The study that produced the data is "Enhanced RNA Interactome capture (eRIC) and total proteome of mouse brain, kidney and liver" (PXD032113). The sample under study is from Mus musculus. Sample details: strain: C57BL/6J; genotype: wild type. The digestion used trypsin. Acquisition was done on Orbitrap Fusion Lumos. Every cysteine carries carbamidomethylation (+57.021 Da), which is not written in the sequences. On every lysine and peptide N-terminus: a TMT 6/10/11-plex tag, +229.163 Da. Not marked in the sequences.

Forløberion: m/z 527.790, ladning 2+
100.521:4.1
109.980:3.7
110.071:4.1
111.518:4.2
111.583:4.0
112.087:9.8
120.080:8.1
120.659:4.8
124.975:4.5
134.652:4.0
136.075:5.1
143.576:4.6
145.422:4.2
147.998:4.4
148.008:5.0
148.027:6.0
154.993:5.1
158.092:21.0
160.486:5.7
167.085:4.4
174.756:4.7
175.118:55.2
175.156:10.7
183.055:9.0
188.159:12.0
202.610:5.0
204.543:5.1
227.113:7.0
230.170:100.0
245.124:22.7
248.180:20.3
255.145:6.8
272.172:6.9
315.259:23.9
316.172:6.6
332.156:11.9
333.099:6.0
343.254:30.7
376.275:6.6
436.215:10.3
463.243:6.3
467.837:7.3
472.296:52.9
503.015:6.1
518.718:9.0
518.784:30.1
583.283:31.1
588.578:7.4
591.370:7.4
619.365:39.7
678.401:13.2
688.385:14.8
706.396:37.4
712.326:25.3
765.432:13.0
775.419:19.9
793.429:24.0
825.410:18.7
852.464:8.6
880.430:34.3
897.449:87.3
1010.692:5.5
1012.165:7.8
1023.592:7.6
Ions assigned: 112.09 (imm R-NH3); 120.08 (imm F); 158.09 (y1-NH3); 175.12 (y1); 230.17 (cleaved tag); 245.12 (y2-NH3); 315.26 (a1); 332.16 (y3-NH3); 343.25 (b1); 436.22 (y4); 472.30 (b2); 518.78 (precursor-H2O++); 583.28 (y5); 591.37 (a3); 619.37 (b3); 678.40 (a4); 688.39 (b4-H2O); 706.40 (b4); 712.33 (y6); 765.43 (a5); 775.42 (b5-H2O); 793.43 (b5)
Proposed peptide: LEFSSSR [99%]
Chemical formula: C43[13C]4H76N11[15N]O15
Share of listed intensity explained: 61%
Cleavages seen: 6 of 6
From protein: Platelet endothelial cell adhesion molecule (Pecam1, Q08481)
Organism: Mus musculus
Order taken from the database: none